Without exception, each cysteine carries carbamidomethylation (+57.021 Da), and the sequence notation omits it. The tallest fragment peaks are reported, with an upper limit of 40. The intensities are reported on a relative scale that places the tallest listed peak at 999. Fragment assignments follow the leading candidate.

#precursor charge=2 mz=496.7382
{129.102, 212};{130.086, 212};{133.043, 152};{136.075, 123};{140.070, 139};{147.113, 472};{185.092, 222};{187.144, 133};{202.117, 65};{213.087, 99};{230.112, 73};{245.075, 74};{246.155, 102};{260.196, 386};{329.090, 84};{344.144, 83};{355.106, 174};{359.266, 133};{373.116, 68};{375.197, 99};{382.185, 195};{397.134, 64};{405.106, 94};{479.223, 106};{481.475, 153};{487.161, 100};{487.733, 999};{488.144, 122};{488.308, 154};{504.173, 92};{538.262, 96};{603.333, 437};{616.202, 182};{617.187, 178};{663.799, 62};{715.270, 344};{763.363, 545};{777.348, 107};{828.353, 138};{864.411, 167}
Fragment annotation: 147.113 (y1 +K) | 260.196 (y2 +L) | 359.266 (y3 +V) | 488.308 (y4 +E) | 603.333 (y5 +D) | 763.363 (y6 +C) | 382.185 (y6²⁺) | 864.411 (y7 +T) | 230.112 (b2 +QT) | 129.102 (y1-H2O) | 130.086 (y1-NH3) | 213.087 (b2-NH3) | 373.116 (b3-NH3) | 487.161 (b4-H2O) | 488.144 (b4-NH3) | 616.202 (b5-H2O) | 617.187 (b5-NH3) | 715.270 (b6-H2O) | 828.353 (b7-H2O) | 202.117 (a2) | 487.733 (parent-H2O²⁺) | 245.075 (internal DE) | 344.144 (internal DEV) | 405.106 (internal CDE) | 504.173 (internal CDEV) | 133.043 (imm C(cam))
Proposed peptide: QTCDEVLK (0.99)
Mods: only the fixed ones
Monoisotopic mass: 991.4644 Da
Bond coverage: 7 of 7
Order taken from the database: none

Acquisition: Proteolysis was carried out with trypsin. Data were collected with HCD fragmentation on LTQ Orbitrap Elite.